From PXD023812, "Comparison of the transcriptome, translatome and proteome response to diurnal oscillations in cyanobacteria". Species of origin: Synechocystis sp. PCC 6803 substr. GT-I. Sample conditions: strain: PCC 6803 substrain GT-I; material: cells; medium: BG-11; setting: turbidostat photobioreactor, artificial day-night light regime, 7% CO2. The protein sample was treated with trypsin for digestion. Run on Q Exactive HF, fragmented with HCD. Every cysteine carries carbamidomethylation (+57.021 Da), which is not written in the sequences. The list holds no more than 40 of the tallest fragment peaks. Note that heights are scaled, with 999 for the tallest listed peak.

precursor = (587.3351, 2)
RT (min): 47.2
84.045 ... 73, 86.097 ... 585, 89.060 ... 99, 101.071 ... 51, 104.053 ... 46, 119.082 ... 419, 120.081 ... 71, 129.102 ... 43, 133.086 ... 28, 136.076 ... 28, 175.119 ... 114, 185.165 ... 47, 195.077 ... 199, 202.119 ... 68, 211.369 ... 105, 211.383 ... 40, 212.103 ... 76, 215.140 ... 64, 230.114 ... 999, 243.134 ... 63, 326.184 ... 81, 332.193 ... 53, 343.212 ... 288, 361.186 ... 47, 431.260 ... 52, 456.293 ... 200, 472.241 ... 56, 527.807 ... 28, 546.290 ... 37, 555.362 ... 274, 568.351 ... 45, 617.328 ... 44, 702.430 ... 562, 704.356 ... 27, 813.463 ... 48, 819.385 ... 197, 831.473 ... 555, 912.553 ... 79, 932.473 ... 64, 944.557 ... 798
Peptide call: TQLEFVIPAR
Confidence in the match: confident
Other candidates: none close
Modified residues: none
Formula: C54H88N14O15
Precursor mass error: +0.2 ppm
Intensity explained: 66%
Protein match: Large ribosomal subunit assembly factor BipA (bipA, P72749)
Taxon: Synechocystis sp.
Precursor neutral mass: 1172.656 Da
Order taken from the database: T1-Q2, L3-E4, P8-A9
Fragment matches: 230.114 = b2, 944.557 = y8, 86.097 = imm. L/I, 702.430 = y6, 343.212 = y3, 555.362 = y5, 456.293 = y4, 175.119 = y1, 326.184 = y3-NH3, 212.103 = b2-H2O, 84.045 = imm. E-H2O, 120.081 = imm. F, 202.119 = a2, 215.140 = LE-CO internal, 243.134 = LE internal, 472.241 = b4, 101.071 = imm. Q, 527.807 = y9-H2O²⁺